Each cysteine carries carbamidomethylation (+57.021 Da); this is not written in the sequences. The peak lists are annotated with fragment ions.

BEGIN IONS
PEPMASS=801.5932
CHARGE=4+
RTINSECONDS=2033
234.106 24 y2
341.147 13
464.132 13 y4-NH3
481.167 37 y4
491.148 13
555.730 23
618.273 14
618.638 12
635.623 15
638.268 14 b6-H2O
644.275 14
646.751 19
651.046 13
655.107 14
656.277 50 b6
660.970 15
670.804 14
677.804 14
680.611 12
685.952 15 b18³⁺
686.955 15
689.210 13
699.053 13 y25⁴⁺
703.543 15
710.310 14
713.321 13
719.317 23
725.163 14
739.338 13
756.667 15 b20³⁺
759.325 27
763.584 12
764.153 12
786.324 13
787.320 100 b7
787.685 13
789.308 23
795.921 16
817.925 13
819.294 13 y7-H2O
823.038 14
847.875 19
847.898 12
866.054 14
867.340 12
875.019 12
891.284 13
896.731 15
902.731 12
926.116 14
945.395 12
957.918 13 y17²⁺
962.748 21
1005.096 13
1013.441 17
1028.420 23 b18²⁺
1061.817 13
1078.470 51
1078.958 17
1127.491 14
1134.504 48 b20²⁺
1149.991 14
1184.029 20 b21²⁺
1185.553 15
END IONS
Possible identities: {"CIHSSAMPQNYQDSLGHEVIVNNQCSTN": "very likely"}
Modifications: only the fixed ones | Chemical formula: C130H203N41O48S3 | Theoretical neutral mass: 3202.3866 Da | Intensity explained: 34% | Bonds covered: 9 of 27 | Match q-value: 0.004 | Order not fixed by the main ion series: C1-H3, S4-A6, P8-Y11, Q12-E18, V19-I20, N22-Q24, C25-S26, T27-N28

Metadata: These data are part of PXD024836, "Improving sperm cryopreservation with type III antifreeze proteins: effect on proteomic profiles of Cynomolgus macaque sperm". Sample conditions: organism: Macaca fascicularis; material: sperm. Cleavage enzyme: trypsin. The instrument in this experiment was timsTOF Pro.